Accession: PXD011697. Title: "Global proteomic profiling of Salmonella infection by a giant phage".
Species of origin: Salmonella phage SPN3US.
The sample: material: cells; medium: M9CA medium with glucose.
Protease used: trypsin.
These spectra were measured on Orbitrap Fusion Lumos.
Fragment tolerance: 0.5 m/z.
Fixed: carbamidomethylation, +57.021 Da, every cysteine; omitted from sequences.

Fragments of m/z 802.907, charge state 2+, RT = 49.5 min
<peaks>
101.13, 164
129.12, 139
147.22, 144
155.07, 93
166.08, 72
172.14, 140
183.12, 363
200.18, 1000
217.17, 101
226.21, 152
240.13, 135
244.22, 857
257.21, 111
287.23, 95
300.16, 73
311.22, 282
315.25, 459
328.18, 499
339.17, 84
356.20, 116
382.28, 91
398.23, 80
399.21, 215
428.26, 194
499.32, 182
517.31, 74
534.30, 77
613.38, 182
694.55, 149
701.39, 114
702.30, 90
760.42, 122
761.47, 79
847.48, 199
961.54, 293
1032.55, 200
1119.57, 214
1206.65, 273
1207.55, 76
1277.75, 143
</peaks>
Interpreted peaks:
* 147.22 = y1
* 244.22 = y2
* 315.25 = y3
* 428.26 = y4
* 499.32 = y5
* 613.38 = y6
* 760.42 = y7
* 847.48 = y8
* 961.54 = y9
* 1032.55 = y10
* 1119.57 = y11
* 1206.65 = y12
* 1277.75 = y13
* 200.18 = b2
* 328.18 = b3
* 399.21 = b4
* 129.12 = y1-H2O
* 226.21 = y2-H2O
* 694.55 = y14-H2O 2+
* 183.12 = b2-NH3
* 311.22 = b3-NH3
* 382.28 = b4-NH3
* 172.14 = a2
* 300.16 = a3
* 1207.55 = y12 isotope
Best hit: AQQASSANSFNALAPK
Reliability: confident
Close rivals: none found
Modifications: none
Chemical formula: C68H109N21O24
Monoisotopic mass: 1603.7954 Da
Bonds covered: 14 of 15
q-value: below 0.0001
Protein: Uncharacterized protein (SPN3US_0032, G5DEC5)
Position in protein: 345-360
Taxon: Salmonella phage
Neutral mass: 1603.799 Da